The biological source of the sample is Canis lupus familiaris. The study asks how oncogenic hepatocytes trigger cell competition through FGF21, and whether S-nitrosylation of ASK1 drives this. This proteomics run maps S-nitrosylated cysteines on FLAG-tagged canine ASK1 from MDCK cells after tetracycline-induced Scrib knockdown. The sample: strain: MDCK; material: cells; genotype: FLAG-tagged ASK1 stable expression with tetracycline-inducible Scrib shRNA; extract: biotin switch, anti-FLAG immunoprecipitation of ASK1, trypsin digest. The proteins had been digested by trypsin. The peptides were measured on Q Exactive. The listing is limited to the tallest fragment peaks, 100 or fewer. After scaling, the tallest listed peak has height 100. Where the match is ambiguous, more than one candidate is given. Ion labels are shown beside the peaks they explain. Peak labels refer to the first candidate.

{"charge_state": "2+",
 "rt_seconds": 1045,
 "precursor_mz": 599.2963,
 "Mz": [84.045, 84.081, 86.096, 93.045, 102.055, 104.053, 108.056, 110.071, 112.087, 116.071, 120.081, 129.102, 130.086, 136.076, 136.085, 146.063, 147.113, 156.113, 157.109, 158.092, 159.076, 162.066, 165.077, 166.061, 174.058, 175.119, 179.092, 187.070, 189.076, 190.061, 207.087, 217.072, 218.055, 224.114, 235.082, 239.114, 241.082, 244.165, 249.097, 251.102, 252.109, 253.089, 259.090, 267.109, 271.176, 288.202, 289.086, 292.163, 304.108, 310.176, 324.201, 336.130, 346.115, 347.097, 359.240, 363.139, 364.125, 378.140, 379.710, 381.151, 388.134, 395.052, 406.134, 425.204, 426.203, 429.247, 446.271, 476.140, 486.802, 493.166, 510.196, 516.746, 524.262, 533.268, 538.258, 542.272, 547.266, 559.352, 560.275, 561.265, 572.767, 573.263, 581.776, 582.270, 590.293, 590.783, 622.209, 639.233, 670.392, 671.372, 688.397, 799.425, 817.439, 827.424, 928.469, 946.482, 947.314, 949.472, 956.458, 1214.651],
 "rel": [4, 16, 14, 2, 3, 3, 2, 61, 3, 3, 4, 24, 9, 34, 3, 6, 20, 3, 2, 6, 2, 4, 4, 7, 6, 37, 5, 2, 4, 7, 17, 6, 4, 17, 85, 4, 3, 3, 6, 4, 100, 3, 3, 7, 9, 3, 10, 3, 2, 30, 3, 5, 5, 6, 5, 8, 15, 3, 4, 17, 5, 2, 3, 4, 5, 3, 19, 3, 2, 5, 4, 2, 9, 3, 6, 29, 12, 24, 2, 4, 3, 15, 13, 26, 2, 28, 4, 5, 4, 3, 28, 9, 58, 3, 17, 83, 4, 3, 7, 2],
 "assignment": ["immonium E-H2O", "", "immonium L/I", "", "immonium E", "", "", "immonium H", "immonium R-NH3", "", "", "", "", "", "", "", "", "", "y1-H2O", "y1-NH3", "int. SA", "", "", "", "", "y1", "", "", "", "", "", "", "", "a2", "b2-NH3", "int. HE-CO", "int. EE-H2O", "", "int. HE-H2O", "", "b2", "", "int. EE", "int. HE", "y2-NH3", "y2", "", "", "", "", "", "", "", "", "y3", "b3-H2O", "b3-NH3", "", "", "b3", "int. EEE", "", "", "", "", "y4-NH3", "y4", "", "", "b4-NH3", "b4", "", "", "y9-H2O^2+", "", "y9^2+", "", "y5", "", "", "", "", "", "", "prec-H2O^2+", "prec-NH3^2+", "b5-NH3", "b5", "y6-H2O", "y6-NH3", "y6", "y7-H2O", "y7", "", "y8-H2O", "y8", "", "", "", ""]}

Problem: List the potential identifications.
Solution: NHEEEISALR, 99%

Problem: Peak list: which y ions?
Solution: y1, y2, y3, y4, y5, y6, y7, y8 and y9.

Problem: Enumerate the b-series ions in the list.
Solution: b2, b3, b4 and b5.